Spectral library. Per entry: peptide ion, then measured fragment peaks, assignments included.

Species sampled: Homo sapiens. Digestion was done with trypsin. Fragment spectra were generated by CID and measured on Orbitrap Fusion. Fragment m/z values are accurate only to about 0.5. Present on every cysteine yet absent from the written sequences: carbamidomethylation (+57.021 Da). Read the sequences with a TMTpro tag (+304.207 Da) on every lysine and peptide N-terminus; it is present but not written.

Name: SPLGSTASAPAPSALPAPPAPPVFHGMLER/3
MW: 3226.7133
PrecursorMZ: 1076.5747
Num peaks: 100
392.3 7 b1
451.3 6
466.3 4
494.4 5
529.9 4
537.3 5
592.0 19 y10++
592.9 4
605.4 4 y5
659.5 4 b4
661.5 9
662.4 5
703.4 4
705.4 5
724.7 100 y13++
725.5 35
741.8 5
742.4 4 y6
746.5 5 b5
760.4 4
793.2 6
807.5 12
808.8 28 y15++
809.5 11
847.3 5
865.1 6 y16++
889.5 4 y7
890.5 5
891.5 6
906.3 4
918.6 14 b7
919.6 6 b7 isotope
987.5 6 b8-H2O
988.7 7
993.2 26
994.2 4
1005.6 13 b8
1006.5 8 b8 isotope
1012.0 6
1047.2 5
1048.7 7 a9
1049.8 7
1052.3 4
1057.8 6
1058.6 30 b9-H2O
1059.5 23 b9-H2O isotope
1060.5 6
1085.6 5 y9
1086.5 5
1105.2 4
1110.9 4
1176.5 4
1182.6 23 y10
1183.5 18 y10 isotope
1184.7 7
1205.8 4
1215.6 14
1216.5 5
1222.0 4
1244.7 22 b11
1245.7 21 b11 isotope
1246.8 5
1274.3 5
1280.9 7
1285.4 4 y26++
1312.8 7
1345.1 4
1350.7 7 y12
1351.8 12
1352.8 4
1378.3 7
1383.7 21
1384.6 9
1406.8 4
1419.2 10 y29++
1420.0 11
1447.8 26 y13
1448.8 34
1449.8 14
1450.6 9
1499.7 6
1500.8 7 y14-H2O
1518.8 5 y14
1519.9 5 y14 isotope
1527.5 5 b29++
1528.5 7
1535.9 7
1537.0 14
1537.9 7
1612.9 17 b15
1613.9 23
1615.1 7
1615.9 37 y15
1616.8 51
1617.9 26
1619.0 6
1730.0 5
1780.9 11 b17
1781.9 17 y17-H2O
1783.1 8 y17-H2O isotope
Confidence: firm, 99%

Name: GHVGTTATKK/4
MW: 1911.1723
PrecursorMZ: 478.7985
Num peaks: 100
236.3 3
250.2 10 b2++
285.7 2
299.8 7
322.3 4
323.3 4
328.3 7
362.2 2 b1
369.7 10
376.2 2
378.9 6
380.6 4
388.3 3
394.6 3
395.2 4
398.4 3
408.1 4
411.1 5
411.9 3
413.9 4
416.0 3
420.1 8
420.9 2
427.3 4
429.3 5
429.9 2
433.0 7
433.8 3
442.4 15 y2++
443.4 19
444.1 3
445.3 3
446.6 3
448.6 2
451.3 15 y1
452.3 7
453.3 2
455.7 9
456.3 4
457.1 83
458.1 8
459.1 5
460.2 7
461.3 6
462.6 4
463.5 13
464.9 13 b7++
465.8 23
466.5 15
467.7 7
468.5 3
469.9 100
471.5 10
472.6 16
473.4 5
482.3 2
488.3 4
492.7 20
493.4 11
498.3 3
499.3 26 b2
500.2 7 b2 isotope
501.4 2
506.4 5
515.4 3
519.0 3
528.4 20 y4++
529.5 5
548.6 4
549.5 3
556.5 2
561.3 3
579.1 25 y5++
580.3 13 b3-H2O
585.0 10
585.8 16
586.7 20
587.4 4
595.6 3
598.4 3 b3
602.4 6
605.9 2
606.7 2
607.6 5
629.6 12 y6++
630.5 2
635.5 2
636.7 2
637.7 15
638.6 29
639.6 39
640.4 11
645.3 2
648.8 6
649.4 8
652.1 2
653.3 3
657.8 18 y7++
658.5 17
707.6 3
Confidence: firm, 99%